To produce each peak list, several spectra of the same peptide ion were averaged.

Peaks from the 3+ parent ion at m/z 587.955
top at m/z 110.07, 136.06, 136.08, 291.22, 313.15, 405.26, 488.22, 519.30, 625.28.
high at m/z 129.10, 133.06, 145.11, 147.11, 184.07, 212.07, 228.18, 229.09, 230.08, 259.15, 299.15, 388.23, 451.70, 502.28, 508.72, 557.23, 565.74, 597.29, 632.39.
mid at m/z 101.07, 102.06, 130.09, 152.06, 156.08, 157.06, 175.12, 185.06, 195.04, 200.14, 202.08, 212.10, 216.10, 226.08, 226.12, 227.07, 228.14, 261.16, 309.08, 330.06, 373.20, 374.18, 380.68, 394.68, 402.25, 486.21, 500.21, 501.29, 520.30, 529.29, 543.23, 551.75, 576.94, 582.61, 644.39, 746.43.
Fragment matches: 291.22 y1 +K[+144.1021], 405.26 y2 +N, 519.30 y3 +N, 632.39 y4 +L, 746.43 y5 +N, 259.15 b1 +[+144.1021]-N, 373.20 b2 +N, 488.22 b3 +D, 625.28 b4 +H, 313.15 b4^2, 394.68 b5^2 +Y, 451.70 b6^2 +N, 508.72 b7^2 +N, 565.74 b8^2 +N, 388.23 y2-NH3, 501.29 y3-H2O, 502.28 y3-NH3, 500.21 b7-NH3^2, 557.23 b8-NH3^2, 597.29 a4, 200.14 internal NL-CO, 202.08 internal ND-CO, 228.14 internal NL, 229.09 internal NN, 230.08 internal ND, 110.07 H immonium, 136.08 Y immonium, 145.11 tag ion
Candidate peptides: {"[+144.1021]-NNDHYNNNLNNK[+144.1021]": 0.99}
Modified residues: an iTRAQ 4-plex tag on the N-terminus and an iTRAQ 4-plex tag on K12
Chemical formula: C67[13C]6H112N24[15N]2O25
Calculated mass: 1760.8434 Da
Bonds covered: 11 of 11
Stretches of unproven order: none

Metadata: Source species: Plasmodium falciparum. Acquired with HCD fragmentation.